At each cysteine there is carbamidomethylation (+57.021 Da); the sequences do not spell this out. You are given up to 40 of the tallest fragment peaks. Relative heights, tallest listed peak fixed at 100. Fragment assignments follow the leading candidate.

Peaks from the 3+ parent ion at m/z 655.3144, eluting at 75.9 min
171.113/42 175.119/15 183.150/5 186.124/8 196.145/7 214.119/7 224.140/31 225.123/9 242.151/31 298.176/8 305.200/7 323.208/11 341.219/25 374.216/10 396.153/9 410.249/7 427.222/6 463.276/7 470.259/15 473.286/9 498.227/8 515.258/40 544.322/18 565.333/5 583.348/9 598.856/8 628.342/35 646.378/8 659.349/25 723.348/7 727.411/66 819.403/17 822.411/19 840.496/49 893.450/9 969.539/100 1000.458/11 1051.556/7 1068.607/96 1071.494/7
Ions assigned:
175.12 y1
374.22 y3
473.29 y4
544.32 y5
659.35 y6
822.41 y7
893.45 y8
723.35 b6
1000.46 b9
1071.49 b10
First choice: KFFDANYGGAAYDAVAQR
Match confidence: 99%
Modifications: none; Elemental formula: C89H126N24O27; Theoretical neutral mass: 1962.9224 Da; Precursor mass error: -0.5 ppm; Matched intensity: 16%; Bonds covered: 9 of 17; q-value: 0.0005; Protein: Microtubule-associated protein RP/EB family member 1 (693103, A0A8R2DNP2); Residues: 113-130; Measured neutral mass: 1962.921 Da

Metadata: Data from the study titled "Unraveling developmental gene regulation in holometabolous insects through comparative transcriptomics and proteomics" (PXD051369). Taxon: Bombyx mori. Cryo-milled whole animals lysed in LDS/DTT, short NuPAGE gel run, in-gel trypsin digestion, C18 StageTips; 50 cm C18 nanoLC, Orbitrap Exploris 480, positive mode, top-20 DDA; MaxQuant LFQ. Conditions of this sample: material: whole animal; time: pupa, day 3 post-pupation; stage: pupa. The proteins underwent trypsin digestion. Instrument used: Orbitrap Exploris 480. Fragmentation used: HCD.